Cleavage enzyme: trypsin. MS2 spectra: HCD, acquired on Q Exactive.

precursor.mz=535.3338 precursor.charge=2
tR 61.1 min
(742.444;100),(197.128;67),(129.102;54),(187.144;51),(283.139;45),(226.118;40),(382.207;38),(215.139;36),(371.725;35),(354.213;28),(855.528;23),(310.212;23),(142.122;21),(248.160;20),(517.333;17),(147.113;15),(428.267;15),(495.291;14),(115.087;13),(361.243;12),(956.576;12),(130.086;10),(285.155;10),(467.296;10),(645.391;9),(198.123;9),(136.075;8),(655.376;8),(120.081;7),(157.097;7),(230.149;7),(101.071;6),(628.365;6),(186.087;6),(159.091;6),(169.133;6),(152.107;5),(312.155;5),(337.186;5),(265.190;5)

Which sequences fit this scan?
ITLPQGVITK (confidence 99%)

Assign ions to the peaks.
- 101.071: Imm-Q
- 129.102: y1-H2O
- 130.086: y1-NH3
- 147.113: y1
- 157.097: internal GV
- 186.087: internal QG
- 187.144: a2
- 197.128: b2-H2O
- 198.123: internal PQ-CO
- 215.139: b2
- 226.118: internal PQ
- 230.149: y2-H2O
- 248.160: y2
- 283.139: internal PQG
- 285.155: internal QGV
- 310.212: b3-H2O
- 361.243: y3
- 371.725: y7²⁺
- 382.207: internal PQGV
- 428.267: y8²⁺
- 495.291: internal PQGVI
- 517.333: y5
- 628.365: y6-NH3
- 645.391: y6
- 742.444: y7
- 855.528: y8
- 956.576: y9